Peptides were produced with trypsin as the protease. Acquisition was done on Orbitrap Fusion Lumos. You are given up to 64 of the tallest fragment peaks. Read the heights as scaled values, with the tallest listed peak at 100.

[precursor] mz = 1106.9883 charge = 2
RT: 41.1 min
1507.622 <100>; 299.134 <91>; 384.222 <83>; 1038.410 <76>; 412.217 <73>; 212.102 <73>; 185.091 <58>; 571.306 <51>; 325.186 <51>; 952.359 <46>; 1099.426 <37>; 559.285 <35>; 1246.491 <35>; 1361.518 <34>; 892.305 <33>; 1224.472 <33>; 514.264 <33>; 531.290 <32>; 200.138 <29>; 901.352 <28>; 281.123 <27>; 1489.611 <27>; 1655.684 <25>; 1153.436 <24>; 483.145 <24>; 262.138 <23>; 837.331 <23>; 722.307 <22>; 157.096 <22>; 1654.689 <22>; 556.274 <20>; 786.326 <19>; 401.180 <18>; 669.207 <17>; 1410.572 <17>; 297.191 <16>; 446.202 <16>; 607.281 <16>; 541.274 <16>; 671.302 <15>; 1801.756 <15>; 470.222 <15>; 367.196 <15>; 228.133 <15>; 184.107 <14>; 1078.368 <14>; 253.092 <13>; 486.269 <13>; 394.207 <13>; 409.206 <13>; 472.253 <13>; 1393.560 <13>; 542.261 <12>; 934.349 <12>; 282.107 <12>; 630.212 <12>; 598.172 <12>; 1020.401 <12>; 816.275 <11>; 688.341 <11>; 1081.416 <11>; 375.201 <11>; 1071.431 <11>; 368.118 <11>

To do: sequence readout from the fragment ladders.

The neutral mass of the precursor (m/z 1106.9883, 2+) is 2211.962 Da.

Reading from the C-terminal end, the y series starts at water plus a proton (19.018):
y2 262.138: +243.120 = a mass that would fit D + K, or G + W, or R + S
y3 409.206: +147.068 = F
y4 556.274: +147.068 = F
y5 671.302: +115.028 = D
y6 786.326: +115.024 = D
y7 901.352: +115.026 = D
y8 1038.410: +137.058 = H
y9 1153.436: +115.026 = D
y10 1224.472: +71.036 = A
y12 1410.572: +186.100 = a mass that would fit S + V
y13 1507.622: +97.050 = P
y14 1654.689: +147.067 = F
y15 1801.756: +147.067 = F
MH+ - last y ion: 411.21 = a gap, left open

We read the b series from the N-terminus, starting from a proton (1.007):
b2 185.091: +184.084 = a mass that would fit P + S
b3 299.134: +114.043 = N
b4 412.217: +113.083 = L/I
b5 559.285: +147.068 = F

Partial sequence: [gap 184.084]NLFFP[gap 186.100]ADHDDDFF[gap 243.120]. L stands for leucine or isoleucine, which have the same mass.

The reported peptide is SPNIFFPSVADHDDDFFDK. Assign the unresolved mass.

The gap of 184.084 is SP, calculated 184.085.
The gap of 186.100 is SV, calculated 186.100.
The gap of 243.120 is DK, calculated 243.122.
Calculated mass 2211.975 Da; observed 2211.962 Da.

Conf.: firm
Explained peaks: 262.14 = y2; 409.21 = y3; 556.27 = y4; 671.30 = y5; 786.33 = y6; 901.35 = y7; 1038.41 = y8; 1153.44 = y9; 1224.47 = y10; 1410.57 = y12; 1507.62 = y13; 1654.69 = y14; 1801.76 = y15; 185.09 = b2; 299.13 = b3; 412.22 = b4; 559.29 = b5; 1020.40 = y8-H2O; 1489.61 = y13-H2O; 281.12 = b3-H2O; 282.11 = b3-NH3; 394.21 = b4-H2O; 541.27 = b5-H2O; 542.26 = b5-NH3; 688.34 = b6-H2O; 157.10 = a2; 384.22 = a4; 531.29 = a5; 184.11 = PN-CO internal; 200.14 = NI-CO internal; 212.10 = PN internal; 228.13 = NI internal; 253.09 = DH internal; 325.19 = PNI internal; 368.12 = DHD internal; 375.20 = NIF internal; 470.22 = PSVAD internal; 472.25 = PNIF internal; 483.15 = DHDD internal; 607.28 = PSVADH internal; 1655.68 = y14 13C